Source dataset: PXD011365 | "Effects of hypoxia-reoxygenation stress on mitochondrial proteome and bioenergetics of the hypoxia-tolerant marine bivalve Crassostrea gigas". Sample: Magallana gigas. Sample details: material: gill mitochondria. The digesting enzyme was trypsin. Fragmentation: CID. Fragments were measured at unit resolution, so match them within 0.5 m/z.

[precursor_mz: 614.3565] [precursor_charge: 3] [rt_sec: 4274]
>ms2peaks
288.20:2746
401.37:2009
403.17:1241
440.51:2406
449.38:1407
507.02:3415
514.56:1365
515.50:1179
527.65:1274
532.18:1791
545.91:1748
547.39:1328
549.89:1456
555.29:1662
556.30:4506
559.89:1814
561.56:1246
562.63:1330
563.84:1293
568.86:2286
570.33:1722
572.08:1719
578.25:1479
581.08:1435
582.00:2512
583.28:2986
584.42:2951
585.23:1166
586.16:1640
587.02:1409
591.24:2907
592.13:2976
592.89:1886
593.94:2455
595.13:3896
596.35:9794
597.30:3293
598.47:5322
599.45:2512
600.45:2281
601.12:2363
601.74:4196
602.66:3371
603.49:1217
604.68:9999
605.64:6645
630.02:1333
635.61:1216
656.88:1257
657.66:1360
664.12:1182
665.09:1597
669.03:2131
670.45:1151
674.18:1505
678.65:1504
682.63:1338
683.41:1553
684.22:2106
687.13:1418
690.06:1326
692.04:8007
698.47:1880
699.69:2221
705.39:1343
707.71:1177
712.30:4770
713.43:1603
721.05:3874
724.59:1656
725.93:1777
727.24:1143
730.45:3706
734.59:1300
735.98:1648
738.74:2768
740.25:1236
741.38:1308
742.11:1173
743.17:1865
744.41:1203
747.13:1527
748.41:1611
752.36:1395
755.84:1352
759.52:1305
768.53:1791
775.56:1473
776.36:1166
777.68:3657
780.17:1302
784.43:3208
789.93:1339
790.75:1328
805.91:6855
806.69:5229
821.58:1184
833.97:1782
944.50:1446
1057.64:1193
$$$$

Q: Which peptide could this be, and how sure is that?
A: TLREQGVLDVDTLLLR (confidence 0.99)

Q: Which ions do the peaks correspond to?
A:
- 288.20: y2 +LR
- 401.37: y3 +L
- 514.56: y4 +L
- 730.45: y6 +DT
- 944.50: y8 +DV
- 1057.64: y9 +L
- 735.98: y13^2+
- 784.43: b7
- 449.38: b8^2+ +L
- 507.02: b9^2+ +D
- 556.30: b10^2+ +V
- 721.05: b13^2+ +DTL
- 777.68: b14^2+ +L
- 833.97: b15^2+ +L

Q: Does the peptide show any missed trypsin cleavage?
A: Missed cleavages: 1; C-terminal to R3.

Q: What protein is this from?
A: Talin-1 (A0A8W8NQ89), residues 157 to 172 (shared; other genes: 4).

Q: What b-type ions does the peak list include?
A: b7, b8, b9, b10, b13, b14 and b15.